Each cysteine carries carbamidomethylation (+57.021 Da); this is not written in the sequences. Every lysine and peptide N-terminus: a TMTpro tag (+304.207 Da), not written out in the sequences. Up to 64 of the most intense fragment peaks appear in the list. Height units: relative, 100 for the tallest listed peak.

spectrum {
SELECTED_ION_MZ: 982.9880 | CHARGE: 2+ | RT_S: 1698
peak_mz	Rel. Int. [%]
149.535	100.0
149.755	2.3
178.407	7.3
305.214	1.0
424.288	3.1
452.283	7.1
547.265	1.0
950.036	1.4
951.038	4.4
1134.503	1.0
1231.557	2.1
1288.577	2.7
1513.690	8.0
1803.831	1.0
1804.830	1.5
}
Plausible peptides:
1. FPQGPPSQMGSPMGSR, highly likely
PTMs: only the fixed ones | Elemental formula: C78[13C]7H134N22[15N]2O25S2 | Theoretical neutral mass: 1963.9569 Da | Precursor mass error: +2.3 ppm | Share of listed intensity explained: 18% | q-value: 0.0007 | Protein: Paraspeckle component 1 (PSPC1, Q8WXF1) | Organism: Homo sapiens | Order taken from the database: P2-Q3, P6-S11, P12-R16
Peak annotations: [(1513.69, "y15"), (452.28, "b1"), (424.29, "a1"), (1288.58, "y13"), (1231.56, "y12"), (305.21, "whole tag"), (1134.50, "y11"), (547.27, "y5")]

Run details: Taxonomy: Homo sapiens. The study tests whether degrading MDM2 (KTX-049, KT-253) activates p53 more potently than inhibiting it (DS-3032) in Merkel cell carcinoma. In this dataset, virus-positive MCC cell lines MKL-1 and WaGa were treated in triplicate with DMSO, KTX-049 or DS-3032 for 1 or 24 h. Their proteomes were profiled by TMT multiplexing, with each run being one fraction of a cell-line plex. The protein sample was treated with trypsin for digestion. Instrument: Orbitrap Fusion Lumos; fragmentation: HCD.